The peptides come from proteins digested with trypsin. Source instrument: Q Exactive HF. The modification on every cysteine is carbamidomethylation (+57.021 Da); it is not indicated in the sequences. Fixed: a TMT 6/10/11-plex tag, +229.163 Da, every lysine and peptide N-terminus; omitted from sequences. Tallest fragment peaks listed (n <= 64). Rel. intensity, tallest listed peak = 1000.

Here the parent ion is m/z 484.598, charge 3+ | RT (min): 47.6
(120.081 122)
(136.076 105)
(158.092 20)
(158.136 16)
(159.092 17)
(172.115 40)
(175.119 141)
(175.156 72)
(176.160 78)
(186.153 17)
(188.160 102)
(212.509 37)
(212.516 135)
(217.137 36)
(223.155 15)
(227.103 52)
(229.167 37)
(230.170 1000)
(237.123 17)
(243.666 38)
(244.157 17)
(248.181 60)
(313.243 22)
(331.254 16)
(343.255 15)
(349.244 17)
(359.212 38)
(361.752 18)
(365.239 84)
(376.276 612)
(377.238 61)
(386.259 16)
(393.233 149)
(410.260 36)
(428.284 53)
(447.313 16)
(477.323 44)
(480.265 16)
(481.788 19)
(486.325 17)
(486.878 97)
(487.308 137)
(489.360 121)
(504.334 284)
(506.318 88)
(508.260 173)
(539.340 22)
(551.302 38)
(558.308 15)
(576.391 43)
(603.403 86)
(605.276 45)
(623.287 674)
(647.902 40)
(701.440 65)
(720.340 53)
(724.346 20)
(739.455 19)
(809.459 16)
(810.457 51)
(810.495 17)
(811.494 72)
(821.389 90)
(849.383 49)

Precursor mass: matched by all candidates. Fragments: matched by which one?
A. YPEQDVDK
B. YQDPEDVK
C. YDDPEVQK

Choice C, YDDPEVQK.

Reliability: 0.99
Peaks accounted for: 136.076 immonium Y, 227.103 internal PE, 230.170 whole tag, 244.157 y2-NH3++, 365.239 a1, 376.276 y1, 393.233 b1, 480.265 a2, 486.325 y2-H2O, 487.308 y2-NH3, 504.334 y2, 508.260 b2, 603.403 y3, 605.276 b3-H2O, 623.287 b3, 720.340 b4, 811.494 y5-H2O, 821.389 a5, 849.383 b5